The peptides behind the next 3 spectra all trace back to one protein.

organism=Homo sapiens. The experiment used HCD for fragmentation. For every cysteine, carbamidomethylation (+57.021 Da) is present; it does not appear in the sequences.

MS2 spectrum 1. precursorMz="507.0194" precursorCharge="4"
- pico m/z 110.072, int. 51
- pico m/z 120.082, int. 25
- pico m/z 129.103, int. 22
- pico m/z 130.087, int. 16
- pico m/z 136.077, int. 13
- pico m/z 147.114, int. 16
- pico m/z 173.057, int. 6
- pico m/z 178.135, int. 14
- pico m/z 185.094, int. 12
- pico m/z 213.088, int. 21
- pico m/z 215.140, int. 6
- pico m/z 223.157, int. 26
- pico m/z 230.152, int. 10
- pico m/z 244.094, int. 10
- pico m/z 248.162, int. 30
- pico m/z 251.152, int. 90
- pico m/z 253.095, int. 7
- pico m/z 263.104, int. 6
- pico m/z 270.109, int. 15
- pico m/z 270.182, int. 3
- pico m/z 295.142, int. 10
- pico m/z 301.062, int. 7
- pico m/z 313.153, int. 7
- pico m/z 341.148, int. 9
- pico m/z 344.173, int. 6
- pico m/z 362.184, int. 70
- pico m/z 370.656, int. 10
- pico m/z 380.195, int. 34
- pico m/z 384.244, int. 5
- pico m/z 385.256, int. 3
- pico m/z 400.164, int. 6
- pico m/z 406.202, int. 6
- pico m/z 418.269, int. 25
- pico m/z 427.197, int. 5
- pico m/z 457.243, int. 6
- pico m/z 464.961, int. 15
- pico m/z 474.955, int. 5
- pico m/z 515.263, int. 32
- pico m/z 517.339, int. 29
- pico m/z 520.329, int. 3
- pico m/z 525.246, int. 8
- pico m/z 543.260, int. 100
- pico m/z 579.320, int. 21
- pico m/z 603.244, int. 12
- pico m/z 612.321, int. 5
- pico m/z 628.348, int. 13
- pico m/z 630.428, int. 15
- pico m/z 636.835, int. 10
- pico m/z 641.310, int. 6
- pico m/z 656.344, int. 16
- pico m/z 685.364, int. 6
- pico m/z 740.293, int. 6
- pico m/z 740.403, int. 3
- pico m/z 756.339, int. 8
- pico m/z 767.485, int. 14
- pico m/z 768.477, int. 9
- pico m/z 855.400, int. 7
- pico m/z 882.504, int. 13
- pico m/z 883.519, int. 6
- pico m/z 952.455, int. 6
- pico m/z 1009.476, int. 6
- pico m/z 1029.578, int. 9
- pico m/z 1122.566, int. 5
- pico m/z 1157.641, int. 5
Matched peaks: [(110.072, "H immonium"), (120.082, "F immonium"), (129.103, "y1-H2O"), (130.087, "y1-NH3"), (136.077, "Y immonium"), (147.114, "y1"), (173.057, "int(DG)"), (185.094, "int(PD-CO)"), (213.088, "int(PD)"), (215.140, "int(LT)"), (223.157, "a2"), (230.152, "y2-H2O"), (244.094, "int(DGA)"), (248.162, "y2"), (251.152, "b2"), (253.095, "int(DH)"), (263.104, "int(FD)"), (270.109, "int(PDG)"), (270.182, "int(LVG)"), (341.148, "int(PDGA)"), (362.184, "b3-H2O"), (380.195, "b3"), (384.244, "y7^2+"), (400.164, "int(FDH)"), (406.202, "int(LEY)"), (418.269, "y4"), (457.243, "y13^3+"), (515.263, "a4"), (517.339, "y5"), (525.246, "b4-H2O"), (543.260, "b4"), (579.320, "y11^2+"), (603.244, "int(PDGAFD)"), (628.348, "a5"), (630.428, "y6"), (636.835, "y12^2+"), (656.344, "b5"), (685.364, "y13^2+"), (767.485, "y7"), (882.504, "y8"), (1029.578, "y9"), (1157.641, "y11")]
Candidate: HLEYIPDGAFDHLVGLTK [secure, 99%]

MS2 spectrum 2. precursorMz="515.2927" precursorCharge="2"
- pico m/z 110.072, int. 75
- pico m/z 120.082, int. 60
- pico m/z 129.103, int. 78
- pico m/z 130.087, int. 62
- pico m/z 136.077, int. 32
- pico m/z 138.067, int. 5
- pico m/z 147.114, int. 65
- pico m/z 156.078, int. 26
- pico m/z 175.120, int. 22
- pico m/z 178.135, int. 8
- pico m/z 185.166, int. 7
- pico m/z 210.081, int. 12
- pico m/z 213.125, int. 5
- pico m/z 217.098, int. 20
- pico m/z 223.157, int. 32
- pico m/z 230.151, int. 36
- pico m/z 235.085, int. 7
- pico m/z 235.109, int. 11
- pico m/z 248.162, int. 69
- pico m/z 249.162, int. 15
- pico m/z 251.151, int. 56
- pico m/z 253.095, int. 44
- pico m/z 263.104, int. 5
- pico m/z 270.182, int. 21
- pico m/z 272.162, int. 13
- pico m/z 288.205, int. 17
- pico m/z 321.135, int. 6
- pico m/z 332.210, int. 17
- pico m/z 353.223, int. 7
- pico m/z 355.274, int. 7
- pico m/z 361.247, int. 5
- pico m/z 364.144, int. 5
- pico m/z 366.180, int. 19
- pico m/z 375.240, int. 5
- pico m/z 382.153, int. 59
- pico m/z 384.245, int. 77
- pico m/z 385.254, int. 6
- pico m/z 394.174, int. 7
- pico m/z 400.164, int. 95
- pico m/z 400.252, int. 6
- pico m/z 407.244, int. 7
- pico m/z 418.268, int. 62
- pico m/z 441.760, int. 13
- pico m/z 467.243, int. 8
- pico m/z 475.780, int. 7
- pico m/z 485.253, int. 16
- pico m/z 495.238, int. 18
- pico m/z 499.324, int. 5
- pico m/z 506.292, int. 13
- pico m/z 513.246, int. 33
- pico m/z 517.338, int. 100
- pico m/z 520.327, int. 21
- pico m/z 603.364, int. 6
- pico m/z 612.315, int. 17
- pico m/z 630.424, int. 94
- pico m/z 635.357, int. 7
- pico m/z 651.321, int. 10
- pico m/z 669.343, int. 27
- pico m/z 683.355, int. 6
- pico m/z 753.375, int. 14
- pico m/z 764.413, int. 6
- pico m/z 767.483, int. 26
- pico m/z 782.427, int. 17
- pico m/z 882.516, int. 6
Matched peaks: [(110.072, "H immonium"), (120.082, "F immonium"), (129.103, "y1-H2O"), (130.087, "y1-NH3"), (147.114, "y1"), (223.157, "int(HL-CO)"), (230.151, "y2-H2O"), (235.109, "a2"), (248.162, "y2"), (251.151, "int(HL)"), (253.095, "int(DH)"), (263.104, "b2"), (270.182, "int(LVG)"), (272.162, "int(GLT)"), (361.247, "y3"), (366.180, "int(DHL)"), (375.240, "y7-H2O^2+"), (382.153, "b3-H2O"), (384.245, "y7^2+"), (400.164, "b3"), (407.244, "int(HLVG)"), (418.268, "y4"), (441.760, "y8^2+"), (485.253, "a4"), (495.238, "b4-H2O"), (499.324, "y5-H2O"), (506.292, "precursor-H2O^2+"), (513.246, "b4"), (517.338, "y5"), (612.315, "b5"), (630.424, "y6"), (669.343, "b6"), (764.413, "b7-H2O"), (767.483, "y7"), (782.427, "b7"), (882.516, "y8")]
Candidate: FDHLVGLTK [secure, 99%]

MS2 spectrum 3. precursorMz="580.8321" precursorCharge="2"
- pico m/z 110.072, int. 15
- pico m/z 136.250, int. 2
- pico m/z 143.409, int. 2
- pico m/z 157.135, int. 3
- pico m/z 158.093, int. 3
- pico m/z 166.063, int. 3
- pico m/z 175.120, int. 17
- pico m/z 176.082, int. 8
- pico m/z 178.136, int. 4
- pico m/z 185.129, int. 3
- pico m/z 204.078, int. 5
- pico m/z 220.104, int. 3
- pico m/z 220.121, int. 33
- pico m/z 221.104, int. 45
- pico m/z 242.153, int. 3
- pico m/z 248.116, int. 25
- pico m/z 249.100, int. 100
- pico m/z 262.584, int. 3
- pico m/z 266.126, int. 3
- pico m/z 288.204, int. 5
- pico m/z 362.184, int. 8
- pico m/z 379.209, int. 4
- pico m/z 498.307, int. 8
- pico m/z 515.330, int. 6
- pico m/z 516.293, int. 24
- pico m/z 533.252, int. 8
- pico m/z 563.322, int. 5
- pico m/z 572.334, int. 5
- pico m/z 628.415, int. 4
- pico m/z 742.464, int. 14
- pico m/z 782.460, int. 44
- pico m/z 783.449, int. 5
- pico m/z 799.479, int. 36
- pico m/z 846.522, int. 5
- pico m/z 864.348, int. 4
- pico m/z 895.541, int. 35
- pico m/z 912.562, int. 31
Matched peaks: [(110.072, "H immonium"), (158.093, "y1-NH3"), (175.120, "y1"), (221.104, "a2"), (249.100, "b2"), (288.204, "y2"), (362.184, "b3"), (498.307, "y4-NH3"), (515.330, "y4"), (533.252, "b5"), (628.415, "y5"), (742.464, "y6"), (782.460, "y7-NH3"), (799.479, "y7"), (895.541, "y8-NH3"), (912.562, "y8")]
Candidate: [-17.0265]-QHLGNLQVLR [secure, 99%]

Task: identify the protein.
Leucine-rich repeat-containing protein 15 (LRRC15, Q8TF66).

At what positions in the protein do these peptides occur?
HLEYIPDGAFDHLVGLTK (160-177), FDHLVGLTK (169-177), QHLGNLQVLR (194-203).

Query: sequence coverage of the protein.
28/581 residues (5%).